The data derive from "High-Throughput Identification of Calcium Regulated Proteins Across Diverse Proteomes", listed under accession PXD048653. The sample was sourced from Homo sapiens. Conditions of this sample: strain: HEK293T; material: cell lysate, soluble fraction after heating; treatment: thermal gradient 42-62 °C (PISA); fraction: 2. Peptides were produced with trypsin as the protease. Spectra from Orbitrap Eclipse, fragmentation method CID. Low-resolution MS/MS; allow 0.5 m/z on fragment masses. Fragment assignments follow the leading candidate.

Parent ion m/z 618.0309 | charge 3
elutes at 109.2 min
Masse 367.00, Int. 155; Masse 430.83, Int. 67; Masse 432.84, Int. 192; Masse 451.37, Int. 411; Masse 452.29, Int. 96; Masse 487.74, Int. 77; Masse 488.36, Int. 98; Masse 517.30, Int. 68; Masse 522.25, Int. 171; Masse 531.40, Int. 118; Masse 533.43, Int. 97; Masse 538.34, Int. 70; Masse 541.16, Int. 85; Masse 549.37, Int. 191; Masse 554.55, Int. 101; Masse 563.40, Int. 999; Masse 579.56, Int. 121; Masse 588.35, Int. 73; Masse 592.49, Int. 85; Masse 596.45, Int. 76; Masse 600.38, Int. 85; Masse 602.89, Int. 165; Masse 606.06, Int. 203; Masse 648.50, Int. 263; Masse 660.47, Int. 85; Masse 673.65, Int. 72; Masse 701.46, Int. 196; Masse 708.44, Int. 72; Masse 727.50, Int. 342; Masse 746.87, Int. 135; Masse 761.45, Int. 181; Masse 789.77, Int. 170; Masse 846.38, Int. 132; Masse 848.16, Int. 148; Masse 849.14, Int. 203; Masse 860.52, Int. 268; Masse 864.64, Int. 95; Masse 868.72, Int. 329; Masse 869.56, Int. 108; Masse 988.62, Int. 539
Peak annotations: 451.37 [y_1+] | 727.50 [y_3+] | 864.64 [y_4+] | 432.84 [y_4++] | 602.89 [y_7++] | 660.47 [y_8++] | 533.43 [b_2+] | 648.50 [b_3+] | 761.45 [b_4+] | 860.52 [b_5+] | 430.83 [b_5++] | 988.62 [b_6+] | 563.40 [b_7++] | 701.46 [b_9++] | 596.45 [y_2-H2O+] | 487.74 [y_5-H2O++] | 554.55 [b_7-H2O++] | 452.29 [y_1+ isotope]
Best candidate: [+304.2071]-LDDIVQHIYK[+304.2071] (very strong, 99%)
Modifications: a TMTpro tag on the N-terminus and a TMTpro tag on K10 | Share of listed intensity explained: 60% | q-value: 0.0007 | Organism: Homo sapiens | Residues the ladder does not order: L1-D2, I8-Y9